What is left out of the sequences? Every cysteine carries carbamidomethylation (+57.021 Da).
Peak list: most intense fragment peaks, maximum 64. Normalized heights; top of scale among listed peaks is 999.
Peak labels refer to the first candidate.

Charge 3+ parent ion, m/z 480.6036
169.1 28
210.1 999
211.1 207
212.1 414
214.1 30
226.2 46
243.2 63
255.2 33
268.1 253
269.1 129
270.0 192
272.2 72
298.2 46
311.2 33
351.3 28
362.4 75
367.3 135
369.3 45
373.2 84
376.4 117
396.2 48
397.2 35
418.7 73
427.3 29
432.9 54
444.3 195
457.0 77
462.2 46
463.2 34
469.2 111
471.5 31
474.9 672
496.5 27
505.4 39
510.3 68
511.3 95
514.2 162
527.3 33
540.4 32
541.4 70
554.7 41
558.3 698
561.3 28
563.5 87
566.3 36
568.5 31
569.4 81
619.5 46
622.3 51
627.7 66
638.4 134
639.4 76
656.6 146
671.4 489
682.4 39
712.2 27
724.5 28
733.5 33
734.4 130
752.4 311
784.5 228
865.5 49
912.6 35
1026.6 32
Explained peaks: 272.2 is y2 +PR, 373.2 is y3 +T, 444.3 is y4 +A, 558.3 is y5 +N, 671.4 is y6 +I, 784.5 is y7 +L, 912.6 is y8 +K, 457.0 is y8^2+, 1026.6 is y9 +N, 514.2 is y9^2+, 563.5 is y10^2+ +V, 656.6 is y12^2+ +GE, 255.2 is y2-NH3, 427.3 is y4-NH3, 540.4 is y5-H2O, 541.4 is y5-NH3, 169.1 is b2-NH3, 396.2 is b4-H2O, 510.3 is b5-H2O, 511.3 is b5-NH3, 638.4 is b6-H2O, 376.4 is b7-H2O^2+, 865.5 is b8-NH3, 474.9 is parent-H2O^3+
Sequences that fit:
1) QGEVNKLINATPR [near certain]
Calculated monoisotopic mass: 1438.7892 Da; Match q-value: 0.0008; Residues the ladder does not order: G2-E3, P12-R13

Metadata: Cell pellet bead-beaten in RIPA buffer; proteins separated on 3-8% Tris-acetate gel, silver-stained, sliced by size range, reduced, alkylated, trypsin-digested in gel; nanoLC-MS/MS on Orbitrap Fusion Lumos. The proteins had been digested by trypsin. Instrument used: Orbitrap Fusion Lumos. MS2 resolution: low (0.5 m/z tolerance).